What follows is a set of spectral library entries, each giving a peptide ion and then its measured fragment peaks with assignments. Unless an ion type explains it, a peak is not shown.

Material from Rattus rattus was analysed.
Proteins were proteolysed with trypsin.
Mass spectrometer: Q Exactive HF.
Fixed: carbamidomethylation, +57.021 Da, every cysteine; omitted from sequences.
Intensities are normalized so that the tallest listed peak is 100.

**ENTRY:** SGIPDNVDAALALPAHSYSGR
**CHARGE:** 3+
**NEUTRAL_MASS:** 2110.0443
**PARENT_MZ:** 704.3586
peak	mass/charge	I(rel) %	annotation
1	175.118	7.1	y1
2	185.091	10.8	internal PD-CO
3	213.086	23.4	internal PD
4	258.108	17.7	internal DAA
5	327.130	41.8	internal PDN
6	329.147	9.9	internal DNV
7	353.668	14.0	y6 2+
8	371.192	7.2	internal DAAL
9	389.188	6.9	y7 2+
10	426.198	18.6	internal PDNV
11	437.708	14.7	y8 2+
12	482.238	7.4	y4
13	541.225	9.4	internal PDNVD
14	569.267	21.3	y5
15	612.259	6.6	internal PDNVDA
16	706.328	21.9	y6
17	777.365	7.4	y7
18	874.416	100.0	y8
19	987.496	17.8	y9
20	1058.534	23.2	y10
21	1171.621	10.2	y11
22	1428.736	7.9	y14
How sure: very high, 99%